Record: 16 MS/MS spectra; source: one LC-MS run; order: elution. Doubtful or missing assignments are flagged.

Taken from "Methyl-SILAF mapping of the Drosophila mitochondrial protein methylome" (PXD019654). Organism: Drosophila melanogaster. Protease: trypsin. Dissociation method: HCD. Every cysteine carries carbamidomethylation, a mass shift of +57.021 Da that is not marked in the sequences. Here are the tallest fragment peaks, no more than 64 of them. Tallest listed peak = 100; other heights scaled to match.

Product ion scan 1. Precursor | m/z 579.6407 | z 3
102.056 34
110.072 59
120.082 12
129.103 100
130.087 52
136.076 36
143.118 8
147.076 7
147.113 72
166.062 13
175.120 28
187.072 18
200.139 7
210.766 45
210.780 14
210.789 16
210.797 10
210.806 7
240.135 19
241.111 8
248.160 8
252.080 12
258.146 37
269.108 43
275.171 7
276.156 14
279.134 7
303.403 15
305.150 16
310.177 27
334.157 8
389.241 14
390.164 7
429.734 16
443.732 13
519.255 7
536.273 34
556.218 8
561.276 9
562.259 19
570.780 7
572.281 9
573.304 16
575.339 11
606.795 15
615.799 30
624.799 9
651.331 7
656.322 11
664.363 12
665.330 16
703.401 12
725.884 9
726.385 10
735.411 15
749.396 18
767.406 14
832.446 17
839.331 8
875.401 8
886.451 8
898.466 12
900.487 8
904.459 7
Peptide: EGVVRPEHEQSVLEK isolated at M+1
Confidence: secure, 99%
Theoretical neutral mass: 1734.8901 Da; Source protein: Probable cytochrome P450 12a5, mitochondrial (Cyp12a5, Q9VE01); Organism: Drosophila melanogaster
Fragment matches: {"102.056": "a1", "110.072": "imm. H", "129.103": "y1-H2O", "130.087": "y1-NH3", "147.113": "y1", "187.072": "b2", "258.146": "a3", "276.156": "y2", "389.241": "y3", "443.732": "b8-H2O²⁺", "572.281": "b10-H2O²⁺", "573.304": "p-H2O³⁺", "575.339": "y5", "615.799": "b11-H2O²⁺", "624.799": "b11²⁺", "665.330": "b12-H2O²⁺", "703.401": "y6", "725.884": "y12²⁺", "726.385": "y12²⁺ iso1", "749.396": "b7-H2O", "767.406": "b7", "832.446": "y7", "886.451": "b8-H2O", "904.459": "b8"}

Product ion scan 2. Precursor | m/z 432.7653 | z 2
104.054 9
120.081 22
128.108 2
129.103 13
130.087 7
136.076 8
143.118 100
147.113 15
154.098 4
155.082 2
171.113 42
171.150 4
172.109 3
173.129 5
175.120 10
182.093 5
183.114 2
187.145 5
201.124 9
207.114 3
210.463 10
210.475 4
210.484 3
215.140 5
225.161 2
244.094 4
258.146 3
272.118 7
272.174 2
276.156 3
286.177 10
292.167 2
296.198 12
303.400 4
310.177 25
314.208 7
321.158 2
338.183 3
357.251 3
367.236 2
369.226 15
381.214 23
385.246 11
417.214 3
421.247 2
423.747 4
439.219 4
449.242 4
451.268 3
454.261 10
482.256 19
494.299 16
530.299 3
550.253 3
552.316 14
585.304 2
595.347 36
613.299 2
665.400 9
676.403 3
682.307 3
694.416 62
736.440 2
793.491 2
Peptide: AVVTIAYK
Confidence: secure, 99%
Theoretical neutral mass: 863.5117 Da; Source protein: Cyclope, isoform A (cype, Q9VMS1); Organism: Drosophila melanogaster
Fragment matches: {"129.103": "y1-H2O", "130.087": "y1-NH3", "136.076": "imm. Y", "143.118": "a2", "147.113": "y1", "171.113": "b2", "173.129": "int VT-CO", "183.114": "int VT-H2O", "187.145": "int TI-CO", "201.124": "int VT", "215.140": "int TI", "286.177": "int TIA", "292.167": "y2-H2O", "296.198": "int VTI-H2O", "310.177": "y2", "314.208": "int VTI", "381.214": "y3", "385.246": "int VTIA", "449.242": "int TIAY", "494.299": "y4", "595.347": "y5", "676.403": "y6-H2O", "694.416": "y6", "793.491": "y7"}

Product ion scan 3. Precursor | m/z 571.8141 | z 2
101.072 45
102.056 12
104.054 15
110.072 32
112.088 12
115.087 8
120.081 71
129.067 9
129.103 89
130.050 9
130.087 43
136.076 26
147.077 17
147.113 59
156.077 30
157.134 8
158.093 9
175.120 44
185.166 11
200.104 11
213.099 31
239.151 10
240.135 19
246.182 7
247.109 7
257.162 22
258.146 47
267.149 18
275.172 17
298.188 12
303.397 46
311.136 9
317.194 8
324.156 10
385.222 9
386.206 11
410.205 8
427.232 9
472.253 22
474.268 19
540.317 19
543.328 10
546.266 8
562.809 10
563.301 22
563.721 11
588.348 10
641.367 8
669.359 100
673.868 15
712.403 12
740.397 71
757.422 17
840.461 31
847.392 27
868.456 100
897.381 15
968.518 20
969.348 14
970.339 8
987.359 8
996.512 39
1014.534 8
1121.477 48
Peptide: [Formyl]-LREIEAQQK
Confidence: favoured, 70%
Also possible: none of these (outside chance, 30%)
Fragment matches: {"101.072": "imm. Q", "102.056": "imm. E", "112.088": "imm. R-NH3", "129.103": "y1-H2O", "130.087": "y1-NH3", "147.113": "y1", "257.162": "y2-H2O", "258.146": "y2-NH3", "275.172": "y2", "298.188": "b2", "385.222": "y3-H2O", "386.206": "y3-NH3", "410.205": "b3-NH3", "427.232": "b3", "474.268": "y4", "540.317": "b4", "562.809": "p-H2O²⁺", "563.301": "p-NH3²⁺", "641.367": "a5", "669.359": "b5", "712.403": "a6", "740.397": "b6", "840.461": "a7", "868.456": "b7", "968.518": "a8", "996.512": "b8"}

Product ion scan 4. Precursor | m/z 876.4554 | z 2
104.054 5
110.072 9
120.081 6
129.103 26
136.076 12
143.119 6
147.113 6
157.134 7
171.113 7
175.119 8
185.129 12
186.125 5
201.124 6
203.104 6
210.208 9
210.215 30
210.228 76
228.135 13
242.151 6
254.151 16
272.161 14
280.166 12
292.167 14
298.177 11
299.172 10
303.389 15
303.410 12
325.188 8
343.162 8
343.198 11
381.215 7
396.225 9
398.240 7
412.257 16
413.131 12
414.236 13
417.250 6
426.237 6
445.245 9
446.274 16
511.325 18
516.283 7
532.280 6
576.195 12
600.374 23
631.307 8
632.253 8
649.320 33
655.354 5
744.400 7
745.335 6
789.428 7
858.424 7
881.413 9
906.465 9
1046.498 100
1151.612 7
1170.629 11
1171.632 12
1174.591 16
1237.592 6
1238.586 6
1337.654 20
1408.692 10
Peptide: ASLAAYKPECVDAVTR isolated at M+1
Confidence: probable, 90%
Theoretical neutral mass: 1749.8720 Da
Fragment matches: {"136.076": "imm. Y", "175.119": "y1", "254.151": "b3-H2O", "272.161": "b3", "325.188": "b4-H2O", "343.198": "b4", "396.225": "b5-H2O", "414.236": "b5", "446.274": "y4", "1046.498": "y9", "1174.591": "y10", "1337.654": "y11", "1408.692": "y12"}

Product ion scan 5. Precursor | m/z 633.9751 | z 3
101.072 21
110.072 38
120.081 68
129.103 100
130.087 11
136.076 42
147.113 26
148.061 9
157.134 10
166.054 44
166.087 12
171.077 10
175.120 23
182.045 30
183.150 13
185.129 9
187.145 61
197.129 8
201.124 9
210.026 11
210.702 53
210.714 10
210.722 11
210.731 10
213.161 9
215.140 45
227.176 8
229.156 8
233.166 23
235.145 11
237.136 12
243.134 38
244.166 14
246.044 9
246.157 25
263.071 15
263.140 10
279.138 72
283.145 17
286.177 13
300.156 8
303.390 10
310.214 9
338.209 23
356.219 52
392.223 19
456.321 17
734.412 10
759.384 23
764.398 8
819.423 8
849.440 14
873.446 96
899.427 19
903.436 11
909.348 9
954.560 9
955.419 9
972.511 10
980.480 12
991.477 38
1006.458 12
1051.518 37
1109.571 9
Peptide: DM[Oxidation]EGLEVHVPSTINDAR isolated at M+1
Confidence: favoured, 75%
Also possible: none of these (outside chance, 25%)
Fragment matches: {"110.072": "imm. H", "175.120": "y1", "246.157": "y2", "263.071": "b2", "873.446": "y8", "972.511": "y9", "1109.571": "y10"}

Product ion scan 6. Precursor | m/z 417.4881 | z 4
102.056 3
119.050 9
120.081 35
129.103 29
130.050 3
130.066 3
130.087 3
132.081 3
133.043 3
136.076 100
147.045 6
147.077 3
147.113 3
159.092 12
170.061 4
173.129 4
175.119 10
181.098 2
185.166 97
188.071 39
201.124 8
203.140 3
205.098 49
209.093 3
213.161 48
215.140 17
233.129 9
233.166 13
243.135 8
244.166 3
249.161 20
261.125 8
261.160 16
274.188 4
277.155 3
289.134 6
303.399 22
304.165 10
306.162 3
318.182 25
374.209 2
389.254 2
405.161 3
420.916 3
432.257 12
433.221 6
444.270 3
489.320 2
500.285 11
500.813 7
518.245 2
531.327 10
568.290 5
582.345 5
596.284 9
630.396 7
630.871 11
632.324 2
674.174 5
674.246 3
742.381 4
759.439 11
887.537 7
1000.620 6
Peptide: YLEPYLKEVVKER isolated at M+1
Confidence: secure, 99%
Theoretical neutral mass: 1664.9138 Da; Source protein: Cytochrome b-c1 complex subunit 7 (UQCR-14, Q9VXI6); Organism: Drosophila melanogaster
Fragment matches: {"102.056": "imm. E", "136.076": "imm. Y", "175.119": "y1", "249.161": "a2", "277.155": "b2", "304.165": "y2", "374.209": "int PYL", "420.916": "y10³⁺", "432.257": "y3", "444.270": "y7²⁺", "500.813": "y8²⁺", "531.327": "y4", "582.345": "y9²⁺", "630.396": "y5", "630.871": "y10²⁺", "759.439": "y6", "887.537": "y7", "1000.620": "y8"}

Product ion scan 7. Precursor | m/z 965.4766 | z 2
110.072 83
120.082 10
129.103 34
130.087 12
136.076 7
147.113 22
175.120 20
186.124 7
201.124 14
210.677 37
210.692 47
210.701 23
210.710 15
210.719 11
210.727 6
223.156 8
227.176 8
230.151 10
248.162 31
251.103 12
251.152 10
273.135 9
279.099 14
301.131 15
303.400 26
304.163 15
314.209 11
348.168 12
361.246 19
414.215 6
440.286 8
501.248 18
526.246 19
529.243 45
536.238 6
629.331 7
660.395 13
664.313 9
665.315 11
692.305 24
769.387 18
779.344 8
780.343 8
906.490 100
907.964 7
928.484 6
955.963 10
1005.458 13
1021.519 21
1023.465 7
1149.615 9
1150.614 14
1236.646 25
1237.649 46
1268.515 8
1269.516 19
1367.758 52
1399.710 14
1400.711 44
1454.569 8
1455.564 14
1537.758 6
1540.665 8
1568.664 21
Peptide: DYLHYSKDPVAIGYMR isolated at M+2
Confidence: secure, 99%
Theoretical neutral mass: 1926.9298 Da
Fragment matches: {"110.072": "imm. H", "136.076": "imm. Y", "175.120": "y1", "251.103": "a2", "279.099": "b2", "414.215": "int YLH", "501.248": "a4", "526.246": "y4", "529.243": "b4", "664.313": "a5", "665.315": "a5 iso1", "692.305": "b5", "779.344": "b6", "780.343": "b6 iso1", "906.490": "y8", "955.963": "p-NH3²⁺", "1021.519": "y9", "1149.615": "y10", "1150.614": "y10 iso1", "1236.646": "y11", "1237.649": "y11 iso1", "1399.710": "y12", "1400.711": "y12 iso1"}

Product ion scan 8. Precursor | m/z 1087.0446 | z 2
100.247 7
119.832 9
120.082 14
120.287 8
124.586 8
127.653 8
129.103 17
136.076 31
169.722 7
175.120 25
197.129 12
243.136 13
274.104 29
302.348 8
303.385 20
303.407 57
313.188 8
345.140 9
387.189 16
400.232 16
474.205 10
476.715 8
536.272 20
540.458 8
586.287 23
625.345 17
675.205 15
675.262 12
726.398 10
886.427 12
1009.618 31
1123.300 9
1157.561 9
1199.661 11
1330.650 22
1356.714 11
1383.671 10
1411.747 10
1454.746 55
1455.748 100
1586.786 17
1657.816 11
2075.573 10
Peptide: SDAIQAMPVTSAICTPQPGAR isolated at M+2
Confidence: secure, 99%
Theoretical neutral mass: 2170.0511 Da; Source protein: Sulfite oxidase, mitochondrial (shop, Q9VWP4); Organism: Drosophila melanogaster
Fragment matches: {"175.120": "y1", "274.104": "b3", "313.188": "int AIQ", "387.189": "b4", "400.232": "y4", "586.287": "b6", "625.345": "y6", "726.398": "y7", "886.427": "y8", "1454.746": "y14", "1455.748": "y14 iso1"}

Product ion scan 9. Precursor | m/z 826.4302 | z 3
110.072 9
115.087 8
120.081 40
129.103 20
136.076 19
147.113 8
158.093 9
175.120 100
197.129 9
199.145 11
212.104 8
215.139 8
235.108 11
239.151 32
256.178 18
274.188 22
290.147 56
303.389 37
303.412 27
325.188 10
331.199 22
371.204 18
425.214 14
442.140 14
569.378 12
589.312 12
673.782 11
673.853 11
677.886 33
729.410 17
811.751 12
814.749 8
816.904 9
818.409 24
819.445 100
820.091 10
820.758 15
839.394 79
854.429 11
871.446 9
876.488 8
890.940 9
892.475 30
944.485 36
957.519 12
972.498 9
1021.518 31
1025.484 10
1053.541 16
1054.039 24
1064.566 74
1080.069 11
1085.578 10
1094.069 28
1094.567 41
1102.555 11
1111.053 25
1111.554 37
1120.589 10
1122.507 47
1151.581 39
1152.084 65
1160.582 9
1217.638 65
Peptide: VRDAFPNATIIRPADIYGSEDR isolated at M+1
Confidence: secure, 99%
Theoretical neutral mass: 2475.2506 Da
Fragment matches: {"120.081": "imm. F", "136.076": "imm. Y", "158.093": "y1-NH3", "175.120": "y1", "197.129": "int TI-H2O", "212.104": "int PN", "215.139": "int TI", "239.151": "b2-NH3", "256.178": "b2", "290.147": "y2", "371.204": "b3", "425.214": "b4-NH3", "589.312": "b5", "677.886": "b12²⁺", "819.445": "b15²⁺", "820.091": "p-H2O³⁺", "839.394": "y7", "871.446": "b8", "944.485": "y17²⁺", "957.519": "b17²⁺", "972.498": "b9", "1053.541": "y19²⁺", "1054.039": "y19²⁺ iso1", "1085.578": "b10", "1094.069": "b20²⁺", "1094.567": "b20²⁺ iso1", "1111.053": "y20²⁺", "1111.554": "y20²⁺ iso1", "1122.507": "y10", "1151.581": "b21²⁺", "1152.084": "b21²⁺ iso1"}

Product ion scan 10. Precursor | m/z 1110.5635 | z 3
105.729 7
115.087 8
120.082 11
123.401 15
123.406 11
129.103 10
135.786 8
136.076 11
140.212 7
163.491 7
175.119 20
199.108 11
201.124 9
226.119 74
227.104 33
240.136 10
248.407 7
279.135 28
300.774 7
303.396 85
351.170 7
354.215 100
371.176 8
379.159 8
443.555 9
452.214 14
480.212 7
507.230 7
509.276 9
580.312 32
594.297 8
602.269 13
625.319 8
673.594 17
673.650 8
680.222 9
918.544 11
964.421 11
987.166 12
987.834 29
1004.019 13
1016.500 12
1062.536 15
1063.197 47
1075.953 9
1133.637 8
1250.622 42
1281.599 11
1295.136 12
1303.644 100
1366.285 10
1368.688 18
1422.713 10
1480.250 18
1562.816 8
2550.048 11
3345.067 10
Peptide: AAPEPQKPASSAADCSLVCRPSELPIYGSLR isolated at M+2
Confidence: uncertain, 60%
Also possible: none of these (uncertain, 40%)
Fragment matches: {"115.087": "a2", "136.076": "imm. Y", "175.119": "y1", "240.136": "b3", "351.170": "b4-H2O", "354.215": "int PQK", "452.214": "int PEPQ", "580.312": "int PEPQK", "594.297": "b6", "918.544": "y8", "1004.019": "y17²⁺", "1062.536": "y29³⁺", "1295.136": "y24-NH3²⁺", "1303.644": "y24²⁺", "1422.713": "y26-H2O²⁺", "1480.250": "y27²⁺"}

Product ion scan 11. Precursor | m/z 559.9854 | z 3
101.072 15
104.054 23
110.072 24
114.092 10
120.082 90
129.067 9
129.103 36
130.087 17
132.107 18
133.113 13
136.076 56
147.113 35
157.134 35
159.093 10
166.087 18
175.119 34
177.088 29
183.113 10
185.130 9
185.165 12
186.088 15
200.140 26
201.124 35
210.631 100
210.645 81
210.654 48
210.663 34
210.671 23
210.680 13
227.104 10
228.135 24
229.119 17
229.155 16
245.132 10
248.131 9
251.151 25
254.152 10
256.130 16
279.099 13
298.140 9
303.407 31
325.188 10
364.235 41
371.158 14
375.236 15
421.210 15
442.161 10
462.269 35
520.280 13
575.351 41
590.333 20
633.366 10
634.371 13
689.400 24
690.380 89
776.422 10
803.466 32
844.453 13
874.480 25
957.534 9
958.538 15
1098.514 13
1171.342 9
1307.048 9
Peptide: LHLPEVGQIDLSTVR isolated at M+1
Confidence: secure, 99%
Theoretical neutral mass: 1675.9257 Da; Source protein: Glutamyl-tRNA(Gln) amidotransferase subunit A, mitochondrial (GatA, Q9VE09); Organism: Drosophila melanogaster
Fragment matches: {"101.072": "imm. Q", "110.072": "imm. H", "175.119": "y1", "251.151": "b2", "364.235": "b3", "375.236": "y3", "462.269": "y4", "575.351": "y5", "590.333": "b5", "689.400": "b6", "690.380": "y6", "803.466": "y7", "874.480": "b8"}

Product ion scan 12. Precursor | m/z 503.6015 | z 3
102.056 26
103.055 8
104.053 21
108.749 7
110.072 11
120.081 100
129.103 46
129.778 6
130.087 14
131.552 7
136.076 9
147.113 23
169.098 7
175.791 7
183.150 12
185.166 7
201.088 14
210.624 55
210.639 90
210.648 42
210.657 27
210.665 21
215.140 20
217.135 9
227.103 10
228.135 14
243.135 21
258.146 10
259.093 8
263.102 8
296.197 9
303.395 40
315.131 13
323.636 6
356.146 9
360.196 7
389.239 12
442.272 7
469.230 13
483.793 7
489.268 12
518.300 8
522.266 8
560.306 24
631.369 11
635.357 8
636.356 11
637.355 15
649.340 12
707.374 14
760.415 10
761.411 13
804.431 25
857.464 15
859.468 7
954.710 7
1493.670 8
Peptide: ITVQFDPFAENVK isolated at M+1
Confidence: secure, 99%
Theoretical neutral mass: 1506.7718 Da
Fragment matches: {"102.056": "imm. E", "120.081": "imm. F", "129.103": "y1-H2O", "130.087": "y1-NH3", "147.113": "y1", "215.140": "b2", "296.197": "b3-H2O", "315.131": "int AEN", "442.272": "b4", "489.268": "y4", "560.306": "y5", "707.374": "y6", "804.431": "y7"}

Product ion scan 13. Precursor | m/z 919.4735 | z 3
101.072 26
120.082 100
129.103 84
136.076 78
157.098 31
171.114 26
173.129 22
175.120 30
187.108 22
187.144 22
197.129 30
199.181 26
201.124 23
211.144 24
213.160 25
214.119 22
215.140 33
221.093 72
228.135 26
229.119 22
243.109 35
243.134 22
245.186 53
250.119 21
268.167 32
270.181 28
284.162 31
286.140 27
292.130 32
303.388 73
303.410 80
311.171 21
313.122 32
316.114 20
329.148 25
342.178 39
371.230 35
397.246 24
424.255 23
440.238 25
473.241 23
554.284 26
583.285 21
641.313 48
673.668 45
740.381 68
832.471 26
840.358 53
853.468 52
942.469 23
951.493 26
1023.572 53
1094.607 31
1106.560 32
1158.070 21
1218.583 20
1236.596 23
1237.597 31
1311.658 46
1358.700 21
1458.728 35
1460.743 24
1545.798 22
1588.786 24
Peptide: GVLTAEDAVLAQEFGCAGLIVSNHGAR isolated at M+1
Confidence: secure, 98%
Theoretical neutral mass: 2754.3759 Da
Fragment matches: {"101.072": "imm. Q", "120.082": "imm. F", "129.103": "a2", "157.098": "b2", "175.120": "y1", "270.181": "b3", "286.140": "int DAV", "316.114": "int AED", "329.148": "int AQE", "371.230": "b4", "424.255": "b5-H2O", "440.238": "y4", "554.284": "y5", "641.313": "y6", "740.381": "y7", "853.468": "y8", "1023.572": "y10", "1094.607": "y11", "1311.658": "y13", "1458.728": "y14"}

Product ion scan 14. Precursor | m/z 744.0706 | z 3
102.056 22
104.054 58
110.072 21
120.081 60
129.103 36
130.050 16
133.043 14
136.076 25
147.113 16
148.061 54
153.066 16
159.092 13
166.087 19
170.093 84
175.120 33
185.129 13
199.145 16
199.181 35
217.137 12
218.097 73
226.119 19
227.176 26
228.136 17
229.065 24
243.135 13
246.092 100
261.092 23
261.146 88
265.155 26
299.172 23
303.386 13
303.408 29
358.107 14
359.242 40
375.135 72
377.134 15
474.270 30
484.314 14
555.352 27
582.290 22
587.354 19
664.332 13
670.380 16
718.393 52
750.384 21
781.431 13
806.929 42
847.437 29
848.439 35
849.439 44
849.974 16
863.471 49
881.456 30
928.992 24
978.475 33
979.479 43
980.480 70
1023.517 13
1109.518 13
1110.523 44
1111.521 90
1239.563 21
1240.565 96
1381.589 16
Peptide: KLEIAN[Deamidated]GTKLEGEDLIMIIE
Confidence: probable, 90%
Theoretical neutral mass: 2229.1814 Da; Source protein: Pyruvate carboxylase (Pcb, Q0E9E2); Organism: Drosophila melanogaster
Fragment matches: {"102.056": "imm. E", "104.054": "imm. M", "130.050": "y1-H2O", "148.061": "y1", "243.135": "y2-H2O", "261.146": "y2", "484.314": "b4", "555.352": "b5", "670.380": "b6", "750.384": "b14²⁺", "806.929": "b15²⁺", "863.471": "b16²⁺", "928.992": "b17²⁺"}

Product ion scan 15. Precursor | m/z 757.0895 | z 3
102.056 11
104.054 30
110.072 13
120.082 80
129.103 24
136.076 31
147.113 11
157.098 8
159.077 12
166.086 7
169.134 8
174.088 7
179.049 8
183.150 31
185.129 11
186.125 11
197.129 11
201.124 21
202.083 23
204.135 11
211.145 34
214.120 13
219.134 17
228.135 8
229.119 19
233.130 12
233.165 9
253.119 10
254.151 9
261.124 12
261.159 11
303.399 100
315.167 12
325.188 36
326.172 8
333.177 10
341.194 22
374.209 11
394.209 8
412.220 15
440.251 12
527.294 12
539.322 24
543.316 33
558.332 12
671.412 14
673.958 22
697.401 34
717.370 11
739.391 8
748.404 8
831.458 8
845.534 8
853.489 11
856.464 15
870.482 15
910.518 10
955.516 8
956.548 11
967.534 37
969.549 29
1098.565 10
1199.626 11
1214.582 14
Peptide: IPYIAIIDGITMGGGVGLSVHGK isolated at M+1
Confidence: secure, 99%
Theoretical neutral mass: 2267.2348 Da; Source protein: 3-hydroxyisobutyryl-CoA hydrolase, mitochondrial (Hibch, Q86BP1); Organism: Drosophila melanogaster
Fragment matches: {"104.054": "imm. M", "110.072": "imm. H", "129.103": "y1-H2O", "136.076": "imm. Y", "147.113": "y1", "183.150": "a2", "186.125": "y2-H2O", "204.135": "y2", "211.145": "b2", "214.120": "int GGV", "341.194": "y3", "374.209": "b3", "527.294": "y5", "558.332": "b5", "671.412": "b6", "697.401": "y7", "853.489": "y9", "910.518": "y10", "956.548": "b9", "967.534": "y11", "1098.565": "y12", "1199.626": "y13"}

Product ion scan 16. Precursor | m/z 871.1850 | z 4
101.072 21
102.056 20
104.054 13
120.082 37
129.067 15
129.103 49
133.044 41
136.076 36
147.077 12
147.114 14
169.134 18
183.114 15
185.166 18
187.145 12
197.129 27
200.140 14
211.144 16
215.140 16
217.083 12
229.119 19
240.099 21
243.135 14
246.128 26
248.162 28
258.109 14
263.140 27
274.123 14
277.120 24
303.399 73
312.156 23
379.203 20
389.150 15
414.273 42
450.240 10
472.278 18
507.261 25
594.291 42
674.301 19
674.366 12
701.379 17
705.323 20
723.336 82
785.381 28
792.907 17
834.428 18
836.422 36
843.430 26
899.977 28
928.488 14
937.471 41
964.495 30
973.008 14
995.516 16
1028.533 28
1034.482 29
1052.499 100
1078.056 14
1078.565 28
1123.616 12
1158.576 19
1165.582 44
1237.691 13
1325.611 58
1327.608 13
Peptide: AKLDNNEPLKQFADTLEQVCIDTIESGAMTK isolated at M+2
Confidence: secure, 98%
Theoretical neutral mass: 3478.6960 Da
Fragment matches: {"101.072": "imm. Q", "102.056": "imm. E", "104.054": "imm. M", "120.082": "imm. F", "129.067": "int GA", "129.103": "y1-H2O", "133.044": "imm. C(cam)", "147.114": "y1", "183.114": "b2-NH3", "187.145": "int TL-CO", "197.129": "int TL-H2O", "200.140": "b2", "211.144": "int PL", "215.140": "int TL", "217.083": "int DT", "229.119": "int LD", "240.099": "int EQ-H2O", "243.135": "int LE", "246.128": "int CI-CO", "248.162": "y2", "258.109": "int EQ", "263.140": "b5-NH3²⁺", "274.123": "int CI", "379.203": "y3", "389.150": "int CID", "450.240": "y4", "507.261": "y5", "594.291": "y6", "705.323": "y7-H2O", "723.336": "y7", "785.381": "b7", "792.907": "b14²⁺", "834.428": "b15-H2O²⁺", "836.422": "y8", "843.430": "b15²⁺", "899.977": "b16²⁺", "937.471": "y9", "964.495": "b17²⁺", "995.516": "b9", "1028.533": "b18²⁺", "1034.482": "y10-H2O", "1052.499": "y10", "1078.056": "b19²⁺", "1078.565": "b19²⁺ iso1", "1123.616": "b10", "1165.582": "y11", "1325.611": "y12"}